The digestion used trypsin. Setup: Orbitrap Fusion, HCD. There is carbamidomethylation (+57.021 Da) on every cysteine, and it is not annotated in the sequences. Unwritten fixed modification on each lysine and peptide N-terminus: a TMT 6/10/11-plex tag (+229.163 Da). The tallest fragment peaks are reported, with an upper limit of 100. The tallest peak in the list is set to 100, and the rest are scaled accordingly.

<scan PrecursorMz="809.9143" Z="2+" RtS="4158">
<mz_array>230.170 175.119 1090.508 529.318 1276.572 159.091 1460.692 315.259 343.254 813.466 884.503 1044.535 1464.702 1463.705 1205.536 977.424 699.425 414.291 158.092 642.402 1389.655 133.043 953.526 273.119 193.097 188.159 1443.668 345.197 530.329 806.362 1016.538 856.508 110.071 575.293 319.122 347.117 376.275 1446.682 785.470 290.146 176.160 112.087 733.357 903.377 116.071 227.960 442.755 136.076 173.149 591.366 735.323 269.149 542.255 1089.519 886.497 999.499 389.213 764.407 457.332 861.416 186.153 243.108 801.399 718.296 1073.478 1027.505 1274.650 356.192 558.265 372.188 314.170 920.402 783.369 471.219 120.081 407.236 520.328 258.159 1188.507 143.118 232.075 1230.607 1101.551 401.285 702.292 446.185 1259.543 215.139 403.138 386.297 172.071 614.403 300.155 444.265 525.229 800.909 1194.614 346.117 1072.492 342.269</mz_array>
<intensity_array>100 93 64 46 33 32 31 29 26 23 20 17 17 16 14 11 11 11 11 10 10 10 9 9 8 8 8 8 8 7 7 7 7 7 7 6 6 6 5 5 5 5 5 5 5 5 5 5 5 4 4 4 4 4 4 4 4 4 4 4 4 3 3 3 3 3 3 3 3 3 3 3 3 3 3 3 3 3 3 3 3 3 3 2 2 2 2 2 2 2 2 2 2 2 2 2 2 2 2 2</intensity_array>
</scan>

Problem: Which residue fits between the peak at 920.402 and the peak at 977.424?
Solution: Gap: 57.022 | Match: glycine (G) | Residue mass: 57.021

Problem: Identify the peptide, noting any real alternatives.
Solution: IADLGNACWVDR, probability 99%

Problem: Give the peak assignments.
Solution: {"175.119": "y1", "290.146": "y2", "389.213": "y3", "575.293": "y4", "735.323": "y5", "806.362": "y6", "920.402": "y7", "977.424": "y8", "1090.508": "y9", "1205.536": "y10", "1276.572": "y11", "343.254": "b1", "414.291": "b2", "529.318": "b3", "642.402": "b4", "699.425": "b5", "813.466": "b6", "884.503": "b7", "1044.535": "b8", "1230.607": "b9", "158.092": "y1-NH3", "273.119": "y2-NH3", "372.188": "y3-NH3", "558.265": "y4-NH3", "718.296": "y5-NH3", "903.377": "y7-NH3", "1072.492": "y9-H2O", "1073.478": "y9-NH3", "1188.507": "y10-NH3", "1259.543": "y11-NH3", "1027.505": "b8-NH3", "315.259": "a1", "386.297": "a2", "614.403": "a4", "785.470": "a6", "856.508": "a7", "1016.538": "a8", "800.909": "p-H2O++", "801.399": "p-NH3++", "172.071": "GN internal", "232.075": "AC internal", "243.108": "GNA internal", "300.155": "ADL internal", "319.122": "CW-CO internal", "346.117": "NAC internal", "347.117": "CW internal", "356.192": "LGNA internal", "403.138": "GNAC internal", "446.185": "CWV internal", "112.087": "Imm-R-NH3", "133.043": "Imm-C(cam)", "159.091": "Imm-W", "230.170": "tag ion"}

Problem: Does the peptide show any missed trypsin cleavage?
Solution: Missed sites: 0.

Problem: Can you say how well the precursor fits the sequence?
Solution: m/z (calc) = 809.9141; error = +0.3 ppm.

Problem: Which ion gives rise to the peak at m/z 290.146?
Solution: It is y2 at m/z 290.146: the last 2 residues (DR), charge 1+.

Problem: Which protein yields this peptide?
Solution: non-specific serine/threonine protein kinase (SRPK, A0A6M3Q7C8), residues 605 to 616 (not unique: other genes encoding it, 2).